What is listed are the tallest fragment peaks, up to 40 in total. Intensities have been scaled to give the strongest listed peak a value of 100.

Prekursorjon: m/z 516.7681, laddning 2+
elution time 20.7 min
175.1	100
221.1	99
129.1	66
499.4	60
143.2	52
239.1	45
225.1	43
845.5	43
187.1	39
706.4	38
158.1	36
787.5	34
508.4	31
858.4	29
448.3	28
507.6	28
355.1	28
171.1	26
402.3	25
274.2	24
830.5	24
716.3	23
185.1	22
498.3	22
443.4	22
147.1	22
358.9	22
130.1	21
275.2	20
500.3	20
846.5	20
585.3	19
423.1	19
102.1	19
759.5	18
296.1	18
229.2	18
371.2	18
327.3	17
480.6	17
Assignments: 175.1 -> y1+ | 448.3 -> y4+ | 706.4 -> y6+ | 171.1 -> b2+ | 327.3 -> b3+ | 585.3 -> b5+ | 716.3 -> b6+ | 358.9 -> b6++ | 787.5 -> b7+ | 858.4 -> b8+ | 143.2 -> a2+ | 830.5 -> a8+ | 507.6 -> prec-H2O++
Likeliest peptide: AVREEMAAR
Assignment confidence: almost certain
Formula: C41H73N15O14S
Theoretical neutral mass: 1031.5182 Da
Cleavages seen: 6 of 8
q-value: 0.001
Neutral mass: 1031.522 Da

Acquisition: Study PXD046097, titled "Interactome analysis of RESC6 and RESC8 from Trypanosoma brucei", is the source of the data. The sample comes from Trypanosoma brucei. Recorded for this sample: strain: procyclic form 29-13; material: mitochondrial extract; extract: streptavidin pulldown of biotinylated proteins; genotype: RESC6-TurboID, RESC14 RNAi. Digestion enzyme: trypsin. Data were collected with HCD fragmentation on Orbitrap Fusion Lumos. Fragment tolerance: 0.5 m/z.